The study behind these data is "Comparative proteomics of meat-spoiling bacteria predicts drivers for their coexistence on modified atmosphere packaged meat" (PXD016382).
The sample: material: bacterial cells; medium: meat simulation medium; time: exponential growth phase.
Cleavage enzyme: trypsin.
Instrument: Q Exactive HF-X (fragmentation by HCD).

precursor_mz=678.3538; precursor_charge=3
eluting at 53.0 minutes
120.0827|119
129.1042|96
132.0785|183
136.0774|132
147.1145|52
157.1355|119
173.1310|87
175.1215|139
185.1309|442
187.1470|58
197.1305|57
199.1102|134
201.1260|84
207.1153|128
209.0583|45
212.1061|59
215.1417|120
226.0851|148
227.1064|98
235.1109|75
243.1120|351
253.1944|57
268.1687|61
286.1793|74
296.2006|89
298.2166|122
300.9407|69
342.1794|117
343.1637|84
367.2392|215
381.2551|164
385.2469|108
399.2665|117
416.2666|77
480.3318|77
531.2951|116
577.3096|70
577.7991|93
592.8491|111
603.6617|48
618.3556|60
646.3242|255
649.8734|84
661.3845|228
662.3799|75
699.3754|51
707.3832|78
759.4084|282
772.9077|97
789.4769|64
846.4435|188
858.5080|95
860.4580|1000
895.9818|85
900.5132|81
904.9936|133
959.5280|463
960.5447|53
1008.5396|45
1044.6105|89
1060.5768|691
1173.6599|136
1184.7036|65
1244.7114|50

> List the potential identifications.
NQVFMDNPNALKPFIER (confidence 0.99)

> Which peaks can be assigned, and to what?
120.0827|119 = immonium F
129.1042|96 = ?
132.0785|183 = ?
136.0774|132 = ?
147.1145|52 = ?
157.1355|119 = ?
173.1310|87 = ?
175.1215|139 = y1
185.1309|442 = ?
187.1470|58 = ?
197.1305|57 = ?
199.1102|134 = ?
201.1260|84 = ?
207.1153|128 = ?
209.0583|45 = ?
212.1061|59 = ?
215.1417|120 = ?
226.0851|148 = b2-NH3
227.1064|98 = ?
235.1109|75 = ?
243.1120|351 = b2
253.1944|57 = ?
268.1687|61 = ?
286.1793|74 = ?
296.2006|89 = ?
298.2166|122 = ?
300.9407|69 = ?
342.1794|117 = b3
343.1637|84 = ?
367.2392|215 = ?
381.2551|164 = ?
385.2469|108 = ?
399.2665|117 = ?
416.2666|77 = ?
480.3318|77 = ?
531.2951|116 = ?
577.3096|70 = ?
577.7991|93 = ?
592.8491|111 = y10++
603.6617|48 = ?
618.3556|60 = ?
646.3242|255 = ?
649.8734|84 = y11++
661.3845|228 = y5
662.3799|75 = ?
699.3754|51 = ?
707.3832|78 = y12++
759.4084|282 = ?
772.9077|97 = y13++
789.4769|64 = y6
846.4435|188 = y14++
858.5080|95 = ?
860.4580|1000 = ?
895.9818|85 = y15++
900.5132|81 = ?
904.9936|133 = ?
959.5280|463 = ?
960.5447|53 = ?
1008.5396|45 = ?
1044.6105|89 = ?
1060.5768|691 = ?
1173.6599|136 = ?
1184.7036|65 = y10
1244.7114|50 = ?

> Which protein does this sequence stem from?
Tyrosine-protein phosphatase (RAK27_08220, A0AAW9JYR6, Carnobacterium maltaromaticum), residues 141 to 157.

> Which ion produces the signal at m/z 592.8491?
m/z 592.8491 is assigned as y10++, that is, the last 10 residues (PNALKPFIER), charge 2+.

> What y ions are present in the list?
y1, y5, y6, y10, y11, y12, y13, y14 and y15.